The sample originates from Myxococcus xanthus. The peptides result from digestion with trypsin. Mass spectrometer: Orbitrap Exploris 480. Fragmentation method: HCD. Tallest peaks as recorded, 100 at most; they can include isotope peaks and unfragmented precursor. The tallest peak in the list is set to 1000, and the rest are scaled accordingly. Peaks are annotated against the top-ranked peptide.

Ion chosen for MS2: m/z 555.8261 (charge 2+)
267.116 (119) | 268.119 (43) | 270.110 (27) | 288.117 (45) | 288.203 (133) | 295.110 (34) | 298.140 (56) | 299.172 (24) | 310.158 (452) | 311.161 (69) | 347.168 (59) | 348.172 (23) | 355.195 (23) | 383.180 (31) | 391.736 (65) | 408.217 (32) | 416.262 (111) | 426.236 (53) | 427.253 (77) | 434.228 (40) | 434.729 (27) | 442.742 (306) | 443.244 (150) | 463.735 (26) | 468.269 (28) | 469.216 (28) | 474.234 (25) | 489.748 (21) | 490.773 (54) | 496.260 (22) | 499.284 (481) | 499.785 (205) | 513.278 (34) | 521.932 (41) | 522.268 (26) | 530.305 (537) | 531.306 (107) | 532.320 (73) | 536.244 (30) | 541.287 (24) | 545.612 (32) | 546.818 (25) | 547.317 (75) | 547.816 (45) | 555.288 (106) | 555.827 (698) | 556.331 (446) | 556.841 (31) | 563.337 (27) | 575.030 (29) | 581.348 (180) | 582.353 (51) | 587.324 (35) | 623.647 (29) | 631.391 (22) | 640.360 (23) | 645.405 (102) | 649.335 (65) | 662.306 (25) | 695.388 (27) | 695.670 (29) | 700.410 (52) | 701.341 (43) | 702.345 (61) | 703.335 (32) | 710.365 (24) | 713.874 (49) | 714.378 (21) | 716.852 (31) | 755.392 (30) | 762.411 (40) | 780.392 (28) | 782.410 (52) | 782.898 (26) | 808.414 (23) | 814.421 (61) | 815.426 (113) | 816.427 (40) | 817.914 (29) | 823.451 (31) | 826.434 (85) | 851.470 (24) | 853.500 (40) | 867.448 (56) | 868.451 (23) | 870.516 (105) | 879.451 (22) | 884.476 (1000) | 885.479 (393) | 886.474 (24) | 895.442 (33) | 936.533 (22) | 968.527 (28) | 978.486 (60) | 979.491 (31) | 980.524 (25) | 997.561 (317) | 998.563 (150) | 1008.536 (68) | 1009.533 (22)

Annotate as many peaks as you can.
- y2 +LR, 288.203
- y3 +Q, 416.262
- y4 +N, 530.305
- y5 +K[Biotin], 884.476
- y5(2+), 442.742
- y6 +L, 997.561
- y6(2+), 499.284
- b3 +ILK[Biotin], 581.348
- b4 +N, 695.388
- b5 +Q, 823.451
- b6 +L, 936.533
- y4-17, 513.278
- y5-17, 867.448
- y5-17(2+), 434.228
- y6-17(2+), 490.773
- b3-18, 563.337
- p-18(2+), 546.818
- p-17(2+), 547.317
- p(2+), 555.827
- int. LK[Biotin]NQ, 710.365
- y5-17(2+) M+1, 434.729
- y5(2+) M+1, 443.244
- y6(2+) M+1, 499.785
- y4 M+1, 531.306
- p-17(2+) M+1, 547.816
- p(2+) M+1, 556.331
- b3 M+1, 582.353
- y5-17 M+1, 868.451
- y5 M+1, 885.479
- y6 M+1, 998.563

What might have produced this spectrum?
ILK[Biotin]NQLR (fairly high, 90%)

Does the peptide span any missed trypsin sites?
Missed sites: 0.

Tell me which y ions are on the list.
y2, y3, y4, y5 and y6.

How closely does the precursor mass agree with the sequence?
With a calculated m/z of 555.8262, the error comes to -0.3 ppm.

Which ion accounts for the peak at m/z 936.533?
What appears at m/z 936.533 is b6, namely the first 6 residues (ILKNQL), charge 1+.